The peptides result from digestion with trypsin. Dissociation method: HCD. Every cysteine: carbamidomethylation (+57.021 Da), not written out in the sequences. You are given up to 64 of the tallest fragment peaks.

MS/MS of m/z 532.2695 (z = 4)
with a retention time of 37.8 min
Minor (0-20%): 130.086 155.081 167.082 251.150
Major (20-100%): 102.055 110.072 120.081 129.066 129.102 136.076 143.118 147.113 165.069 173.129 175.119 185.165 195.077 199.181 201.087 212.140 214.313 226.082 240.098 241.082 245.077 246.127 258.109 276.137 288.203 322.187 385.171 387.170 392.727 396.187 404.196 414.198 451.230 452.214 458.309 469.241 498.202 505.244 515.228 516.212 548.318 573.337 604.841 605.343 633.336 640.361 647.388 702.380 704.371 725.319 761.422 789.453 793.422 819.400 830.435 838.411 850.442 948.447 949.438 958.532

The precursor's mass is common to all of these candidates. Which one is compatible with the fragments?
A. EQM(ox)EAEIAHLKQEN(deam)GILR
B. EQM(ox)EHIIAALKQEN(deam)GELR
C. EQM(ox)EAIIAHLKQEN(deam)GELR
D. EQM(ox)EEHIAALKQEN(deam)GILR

A: EQM(ox)EAEIAHLKQEN(deam)GILR. The counts of b and y ions that match are 11 for A, 3 for B, 4 for C and 8 for D.

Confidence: 0.99
Peak identities: y(1) +R (175.119), y(2) +L (288.203), y(4) +GI (458.309), y(5) +N(deam) (573.337), y(6) +E (702.380), y(7) +Q (830.435), y(8) +K (958.532), y(10)^2 +HL (604.841), y(11)^2 +A (640.361), y(13)^2 +EI (761.422), b(2) +EQ (258.109), b(2)-H2O (240.098), b(2)-NH3 (241.082), a(1) (102.055), IAH internal (322.187), EIAH internal (451.230), imm(H) (110.072)